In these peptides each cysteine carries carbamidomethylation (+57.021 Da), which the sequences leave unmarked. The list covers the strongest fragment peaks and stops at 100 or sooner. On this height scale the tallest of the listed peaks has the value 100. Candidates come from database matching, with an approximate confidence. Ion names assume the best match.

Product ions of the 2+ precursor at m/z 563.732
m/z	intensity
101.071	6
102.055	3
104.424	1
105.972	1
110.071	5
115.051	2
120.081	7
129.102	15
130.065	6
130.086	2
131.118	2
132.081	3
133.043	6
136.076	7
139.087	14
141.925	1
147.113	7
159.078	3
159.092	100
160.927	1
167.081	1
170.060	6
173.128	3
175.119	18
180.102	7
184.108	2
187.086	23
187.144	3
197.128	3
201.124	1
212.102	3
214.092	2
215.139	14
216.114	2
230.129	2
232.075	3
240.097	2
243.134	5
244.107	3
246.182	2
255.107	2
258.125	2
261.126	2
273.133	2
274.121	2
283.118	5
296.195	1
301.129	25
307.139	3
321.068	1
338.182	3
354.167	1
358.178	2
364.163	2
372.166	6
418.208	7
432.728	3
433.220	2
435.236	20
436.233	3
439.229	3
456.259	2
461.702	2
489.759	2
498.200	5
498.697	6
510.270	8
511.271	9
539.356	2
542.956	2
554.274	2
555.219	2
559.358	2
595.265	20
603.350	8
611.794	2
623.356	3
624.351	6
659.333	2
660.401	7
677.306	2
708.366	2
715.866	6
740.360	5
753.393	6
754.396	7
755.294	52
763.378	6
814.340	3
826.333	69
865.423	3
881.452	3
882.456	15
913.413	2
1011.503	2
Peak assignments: 175.12 [y_1 +R] | 338.18 [y_2 +Y] | 435.24 [y_3 +P] | 595.27 [y_4 +C] | 755.29 [y_5 +C] | 826.33 [y_6 +A] | 115.05 [b_2 +GG] | 301.13 [b_3 +W] | 372.17 [b_4 +A] | 418.21 [y_3-NH3] | 498.20 [y_7-NH3 2+] | 283.12 [b_3-H2O] | 273.13 [a_3] | 555.22 [precursor-NH3 2+] | 216.11 [int. GW-CO] | 230.13 [int. WA-CO] | 232.08 [int. AC] | 244.11 [int. GW] | 258.13 [int. WA] | 261.13 [int. PY] | 321.07 [int. CC] | 133.04 [Imm-C(cam)] | 136.08 [Imm-Y] | 159.09 [Imm-W] | 498.70 [y_7-NH3 2+ isotope]
Interpretation: GGWACCPYR - confident, 99%
Molecular formula: C48H67N15O13S2; Monoisotopic mass: 1125.4484 Da; Share of listed intensity explained: 55%; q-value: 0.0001; Order taken from the database: none

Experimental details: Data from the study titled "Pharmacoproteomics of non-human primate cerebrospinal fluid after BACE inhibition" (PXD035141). Species: Macaca mulatta. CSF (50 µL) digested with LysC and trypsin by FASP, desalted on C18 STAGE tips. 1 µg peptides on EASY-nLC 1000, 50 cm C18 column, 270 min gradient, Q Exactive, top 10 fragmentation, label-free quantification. The sample: material: cerebrospinal fluid. Protein digestion was performed with trypsin. How were the spectra acquired? On Q Exactive, using HCD.